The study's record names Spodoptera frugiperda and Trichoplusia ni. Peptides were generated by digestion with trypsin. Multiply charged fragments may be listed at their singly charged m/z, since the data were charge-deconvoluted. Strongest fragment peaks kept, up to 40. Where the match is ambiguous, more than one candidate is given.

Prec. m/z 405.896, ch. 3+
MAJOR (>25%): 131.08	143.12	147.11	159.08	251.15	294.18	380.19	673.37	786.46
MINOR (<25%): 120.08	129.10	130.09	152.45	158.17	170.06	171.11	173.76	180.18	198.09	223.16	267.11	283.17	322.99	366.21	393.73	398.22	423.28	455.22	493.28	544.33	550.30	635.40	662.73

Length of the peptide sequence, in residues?
11 residues in total.

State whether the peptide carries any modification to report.
None.

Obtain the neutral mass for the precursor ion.
With 1.00728 as the proton mass, (m/z − 1.00728) × 3 = 1214.666 Da.

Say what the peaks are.
y1 = 147.11 | y2 = 294.18 | y4 = 544.33 | y5 = 673.37 | y6 = 786.46 | y6²⁺ = 393.73 | b2 = 159.08 | y1-H2O = 129.10 | y1-NH3 = 130.09 | a2 = 131.08 | internal GI-CO = 143.12 | internal GI = 171.11 | internal HL-CO = 223.16 | internal HL = 251.15 | internal EH = 267.11 | internal LEH = 380.19 | internal HLF = 398.22 | internal ILEH = 493.28 | immonium F = 120.08

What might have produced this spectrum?
TGTGILEHLFK
Match confidence: 0.99

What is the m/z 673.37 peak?
m/z 673.37 is y5: the last 5 residues (EHLFK), charge 1+.

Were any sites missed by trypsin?
No missed sites.